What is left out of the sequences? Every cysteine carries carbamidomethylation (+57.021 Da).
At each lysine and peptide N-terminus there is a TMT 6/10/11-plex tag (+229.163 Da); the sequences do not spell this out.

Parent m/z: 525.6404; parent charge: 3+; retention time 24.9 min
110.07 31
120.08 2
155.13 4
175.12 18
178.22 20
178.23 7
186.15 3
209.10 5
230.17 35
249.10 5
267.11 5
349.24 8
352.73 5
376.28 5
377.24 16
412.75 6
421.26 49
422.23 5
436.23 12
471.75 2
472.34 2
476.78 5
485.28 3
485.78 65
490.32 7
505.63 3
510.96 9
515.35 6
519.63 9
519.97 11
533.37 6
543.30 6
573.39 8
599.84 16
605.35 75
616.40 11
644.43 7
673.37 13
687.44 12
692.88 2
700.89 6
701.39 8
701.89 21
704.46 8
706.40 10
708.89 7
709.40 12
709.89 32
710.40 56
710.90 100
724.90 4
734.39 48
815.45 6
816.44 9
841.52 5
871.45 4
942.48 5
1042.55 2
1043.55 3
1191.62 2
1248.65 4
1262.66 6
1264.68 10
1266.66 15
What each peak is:
ion	m/z
y1 +R	175.12
y4 +ATK	704.46
y4++	352.73
y5 +H	841.52
y5++	421.26
y6++ +E	485.78
y7++ +D	543.30
y8++ +I	599.84
b1 +F	377.24
b2 +I	490.32
b3 +D	605.35
b4 +E	734.39
b5 +H	871.45
b5++	436.23
b6 +A	942.48
b6++	471.75
y2-NH3	515.35
y3-NH3	616.40
y5-NH3++	412.75
y6-H2O++	476.78
a1	349.24
a4	706.40
parent-H2O+++	519.63
parent-NH3+++	519.97
internal HA	209.10
internal EH-H2O	249.10
internal EH	267.11
immonium H	110.07
immonium F	120.08
cleaved tag	230.17
Assignment: FIDEHATKR
How sure: secure, 99%
Mods: only the fixed ones
Chemical formula: C65[13C]8H117N17[15N]2O19
Mass error: +0.7 ppm
Matched intensity: 54%
Bonds covered: 7 of 8
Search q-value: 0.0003
Protein: Protein disulfide-isomerase A4 (Pdia4, P38659)
Location: 628-636
Protein's organism: Rattus norvegicus
Measured neutral mass: 1573.899 Da

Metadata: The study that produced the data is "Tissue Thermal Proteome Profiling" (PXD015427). The sample material stems from Rattus norvegicus. Cleavage enzyme: trypsin. Recorded with HCD fragmentation (instrument: Q Exactive).